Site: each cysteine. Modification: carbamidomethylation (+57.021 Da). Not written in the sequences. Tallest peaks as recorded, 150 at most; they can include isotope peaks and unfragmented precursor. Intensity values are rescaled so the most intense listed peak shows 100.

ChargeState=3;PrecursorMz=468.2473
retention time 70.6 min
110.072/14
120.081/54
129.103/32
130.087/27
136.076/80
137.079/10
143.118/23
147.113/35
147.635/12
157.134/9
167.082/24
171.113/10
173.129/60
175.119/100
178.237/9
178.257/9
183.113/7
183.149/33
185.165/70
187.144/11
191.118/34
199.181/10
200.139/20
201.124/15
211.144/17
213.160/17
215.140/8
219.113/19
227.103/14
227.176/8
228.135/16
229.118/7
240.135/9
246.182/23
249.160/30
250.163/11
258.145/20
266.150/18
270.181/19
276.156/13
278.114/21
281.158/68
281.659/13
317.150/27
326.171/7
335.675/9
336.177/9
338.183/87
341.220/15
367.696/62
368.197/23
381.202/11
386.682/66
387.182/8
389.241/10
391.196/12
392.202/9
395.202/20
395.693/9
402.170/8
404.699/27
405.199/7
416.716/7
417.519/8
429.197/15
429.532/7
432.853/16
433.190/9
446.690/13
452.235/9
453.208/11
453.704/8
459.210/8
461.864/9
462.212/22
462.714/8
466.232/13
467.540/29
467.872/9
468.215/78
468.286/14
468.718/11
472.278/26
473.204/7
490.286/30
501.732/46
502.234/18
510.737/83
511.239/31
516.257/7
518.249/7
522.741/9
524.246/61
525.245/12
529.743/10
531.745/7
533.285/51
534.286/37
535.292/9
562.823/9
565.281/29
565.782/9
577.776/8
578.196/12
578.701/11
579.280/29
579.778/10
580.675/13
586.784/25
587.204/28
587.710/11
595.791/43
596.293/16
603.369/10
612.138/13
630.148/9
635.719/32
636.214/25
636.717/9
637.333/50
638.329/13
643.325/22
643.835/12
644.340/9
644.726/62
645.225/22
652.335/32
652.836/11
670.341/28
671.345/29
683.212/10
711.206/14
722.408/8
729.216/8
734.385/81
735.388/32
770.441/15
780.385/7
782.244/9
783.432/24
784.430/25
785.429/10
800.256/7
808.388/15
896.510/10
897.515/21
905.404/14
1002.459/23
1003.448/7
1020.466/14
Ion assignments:
147.113	y1
246.182	y2
472.278	y4
770.441	y8
462.212	y9^2
1020.466	y10
510.737	y10^2
595.791	y12^2
652.335	y13^2
213.160	b2
270.181	b3
129.103	y1-H2O
130.087	y1-NH3
905.404	y9-H2O
453.208	y9-H2O^2
1002.459	y10-H2O
1003.448	y10-NH3
501.732	y10-H2O^2
586.784	y12-H2O^2
643.325	y13-H2O^2
185.165	a2
228.135	GVA internal
240.135	AAP internal
326.171	PEV internal
462.714	y9^2 isotope
502.234	y10-H2O^2 isotope
511.239	y10^2 isotope
596.293	y12^2 isotope
652.836	y13^2 isotope
Best candidate: VLGLPDGVAAPEVK with a calcium ion in place of two protons (+37.947 Da); the site is not settled - 0.90
Neutral mass: 1401.720 Da

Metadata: The origin of the sample is Moorella thermoacetica ATCC 39073. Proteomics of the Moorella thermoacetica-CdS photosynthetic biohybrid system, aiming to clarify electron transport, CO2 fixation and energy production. Experimental condition: strain: ATCC 39073. Cleaved with trypsin. Spectra were acquired by HCD fragmentation; the instrument was Orbitrap Fusion Lumos.